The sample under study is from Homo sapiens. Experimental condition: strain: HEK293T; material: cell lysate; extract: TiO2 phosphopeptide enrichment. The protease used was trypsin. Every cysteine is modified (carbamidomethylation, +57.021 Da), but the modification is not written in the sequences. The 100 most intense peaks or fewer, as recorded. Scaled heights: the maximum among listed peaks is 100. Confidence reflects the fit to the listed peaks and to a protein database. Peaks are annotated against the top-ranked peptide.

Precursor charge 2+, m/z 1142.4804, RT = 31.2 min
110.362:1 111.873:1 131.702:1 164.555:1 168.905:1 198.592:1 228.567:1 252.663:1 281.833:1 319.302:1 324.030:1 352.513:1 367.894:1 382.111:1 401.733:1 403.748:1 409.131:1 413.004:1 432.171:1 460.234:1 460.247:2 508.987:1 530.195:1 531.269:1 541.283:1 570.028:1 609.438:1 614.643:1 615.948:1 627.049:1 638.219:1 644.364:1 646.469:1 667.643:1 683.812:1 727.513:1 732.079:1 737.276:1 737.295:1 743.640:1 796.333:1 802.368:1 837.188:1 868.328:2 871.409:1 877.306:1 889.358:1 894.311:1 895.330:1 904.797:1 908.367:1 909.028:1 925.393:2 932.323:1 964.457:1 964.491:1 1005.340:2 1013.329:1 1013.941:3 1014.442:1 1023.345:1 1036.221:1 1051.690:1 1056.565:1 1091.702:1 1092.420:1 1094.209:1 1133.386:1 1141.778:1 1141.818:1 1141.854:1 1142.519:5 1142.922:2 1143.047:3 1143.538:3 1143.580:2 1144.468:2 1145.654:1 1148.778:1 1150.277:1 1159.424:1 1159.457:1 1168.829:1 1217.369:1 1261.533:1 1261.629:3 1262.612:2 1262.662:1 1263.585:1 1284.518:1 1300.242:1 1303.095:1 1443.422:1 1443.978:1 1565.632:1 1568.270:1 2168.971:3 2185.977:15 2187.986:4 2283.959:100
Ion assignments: 460.247 [y4], 531.269 [y5], 644.364 [y6], 1261.629 [y12], 908.367 [y16++], 894.311 [b7], 1023.345 [b8], 964.457 [y18-H3PO4++], 796.333 [b7-H3PO4], 925.393 [b8-H3PO4], 1005.340 [b8-H2O], 2283.959 [p]
Sequence: EEPLS[+79.9663]EEEPCTSTAIASPEK
Confidence in the match: good
Not ruled out: none close
Modified residues: phosphorylation on S5 | Calculated mass: 2282.9502 Da | Mass error: -1.7 ppm | Intensity explained: 59% | Bonds covered: 6 of 19 | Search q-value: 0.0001 | Precursor neutral mass: 2282.946 Da